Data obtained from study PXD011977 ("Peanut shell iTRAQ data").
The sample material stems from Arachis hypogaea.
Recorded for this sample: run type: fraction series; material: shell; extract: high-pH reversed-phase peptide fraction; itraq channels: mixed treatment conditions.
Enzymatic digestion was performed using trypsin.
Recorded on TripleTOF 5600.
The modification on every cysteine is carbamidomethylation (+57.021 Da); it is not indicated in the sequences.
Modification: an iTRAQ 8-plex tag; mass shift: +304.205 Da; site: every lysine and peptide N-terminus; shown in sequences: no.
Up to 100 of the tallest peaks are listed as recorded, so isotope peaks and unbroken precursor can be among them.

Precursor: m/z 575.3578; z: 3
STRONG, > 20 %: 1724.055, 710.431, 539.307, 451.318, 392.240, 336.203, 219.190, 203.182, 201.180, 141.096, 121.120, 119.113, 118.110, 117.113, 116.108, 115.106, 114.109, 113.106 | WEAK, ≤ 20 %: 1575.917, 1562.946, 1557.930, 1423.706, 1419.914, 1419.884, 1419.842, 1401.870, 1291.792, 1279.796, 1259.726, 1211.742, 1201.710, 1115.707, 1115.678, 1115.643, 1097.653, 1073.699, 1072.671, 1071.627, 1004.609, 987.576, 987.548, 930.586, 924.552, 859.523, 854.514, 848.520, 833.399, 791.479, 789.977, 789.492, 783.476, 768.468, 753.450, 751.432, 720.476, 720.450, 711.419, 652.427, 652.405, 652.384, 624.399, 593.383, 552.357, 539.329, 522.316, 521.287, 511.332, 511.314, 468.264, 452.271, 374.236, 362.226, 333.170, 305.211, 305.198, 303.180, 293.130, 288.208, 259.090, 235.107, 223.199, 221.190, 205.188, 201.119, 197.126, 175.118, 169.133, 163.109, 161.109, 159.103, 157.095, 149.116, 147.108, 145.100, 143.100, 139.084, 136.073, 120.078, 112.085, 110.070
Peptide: SFLPVRPATK
Certainty: very high, 99%
Modified residues: only the fixed ones
Share of listed intensity explained: 49%
Bonds covered: 7 of 9
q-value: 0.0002
Stretches of unproven order: P4-V5, P7-A8
Fragment ions: R-17 immonium = 112.09, reporter = 113.11, reporter = 114.11, reporter = 115.11, reporter = 116.11, reporter = 117.11, reporter = 118.11, reporter = 119.11, reporter = 121.12, whole tag = 305.21, b1 = 392.24, y1 = 451.32, a2 = 511.31, b2 = 539.31, y2 = 552.36, y8^2 = 593.38, a3 = 624.40, b3 = 652.41, y4 = 720.45, b5 = 848.52, y5-17 = 859.52, b6-17 = 987.58, b6 = 1004.61, y7 = 1072.67, parent = 1724.06